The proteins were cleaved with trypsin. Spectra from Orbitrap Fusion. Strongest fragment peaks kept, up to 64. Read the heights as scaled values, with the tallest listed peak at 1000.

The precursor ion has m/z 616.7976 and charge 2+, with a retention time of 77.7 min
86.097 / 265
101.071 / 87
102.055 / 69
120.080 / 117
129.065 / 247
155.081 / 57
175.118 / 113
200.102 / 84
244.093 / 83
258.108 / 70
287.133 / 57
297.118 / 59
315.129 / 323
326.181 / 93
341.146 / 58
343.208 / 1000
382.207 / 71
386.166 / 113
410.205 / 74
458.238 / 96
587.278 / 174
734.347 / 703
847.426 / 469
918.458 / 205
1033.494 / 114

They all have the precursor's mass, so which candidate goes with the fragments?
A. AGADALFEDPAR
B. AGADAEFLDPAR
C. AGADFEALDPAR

The answer is AGADALFEDPAR, option A. For the b and y ions, the match counts are 12 for A, 10 for B and 8 for C.

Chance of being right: 0.99
Annotated peaks:
m/z 175.118: y1
m/z 343.208: y3
m/z 458.238: y4
m/z 587.278: y5
m/z 734.347: y6
m/z 847.426: y7
m/z 918.458: y8
m/z 1033.494: y9
m/z 129.065: b2
m/z 200.102: b3
m/z 315.129: b4
m/z 386.166: b5
m/z 326.181: y3-NH3
m/z 297.118: b4-H2O
m/z 101.071: a2
m/z 287.133: a4
m/z 244.093: internal GAD
m/z 258.108: internal ADA
m/z 86.097: immonium L/I
m/z 102.055: immonium E
m/z 120.080: immonium F